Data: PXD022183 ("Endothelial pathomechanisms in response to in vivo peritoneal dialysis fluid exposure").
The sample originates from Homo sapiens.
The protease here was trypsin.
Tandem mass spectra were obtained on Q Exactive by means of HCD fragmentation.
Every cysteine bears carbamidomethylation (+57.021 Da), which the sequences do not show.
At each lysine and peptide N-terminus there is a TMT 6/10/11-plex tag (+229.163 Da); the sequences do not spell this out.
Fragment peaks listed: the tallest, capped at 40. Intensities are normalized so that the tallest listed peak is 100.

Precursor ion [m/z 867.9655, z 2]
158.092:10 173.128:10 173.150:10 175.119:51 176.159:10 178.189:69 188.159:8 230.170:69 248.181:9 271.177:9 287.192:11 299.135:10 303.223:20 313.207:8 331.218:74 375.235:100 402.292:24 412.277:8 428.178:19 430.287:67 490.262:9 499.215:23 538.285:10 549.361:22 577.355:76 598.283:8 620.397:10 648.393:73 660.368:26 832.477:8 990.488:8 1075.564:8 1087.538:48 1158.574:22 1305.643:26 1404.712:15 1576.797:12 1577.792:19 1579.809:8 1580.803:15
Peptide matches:
* TVFAPSNEAVDSLR, 99%
Mods: only the fixed ones
Bonds covered: 10 of 13
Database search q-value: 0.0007
Termini: one end was not made by the enzyme
Residues whose order the peaks leave open: N7-E8, A9-V10, S12-L13
Marked peaks:
| m/z | ion |
|---|---|
| 158.092 | y1-NH3 |
| 175.119 | y1 |
| 230.170 | tag ion |
| 271.177 | y2-NH3 |
| 299.135 | internal-PSN |
| 303.223 | a1 |
| 331.218 | b1 |
| 375.235 | y3 |
| 402.292 | a2 |
| 412.277 | b2-H2O |
| 428.178 | internal-PSNE |
| 430.287 | b2 |
| 490.262 | y4 |
| 499.215 | internal-PSNEA |
| 549.361 | a3 |
| 577.355 | b3 |
| 598.283 | internal-PSNEAV |
| 620.397 | a4 |
| 648.393 | b4 |
| 660.368 | y6 |
| 832.477 | b6 |
| 990.488 | y9 |
| 1075.564 | b8 |
| 1087.538 | y10 |
| 1158.574 | y11 |
| 1305.643 | y12 |
| 1404.712 | y13 |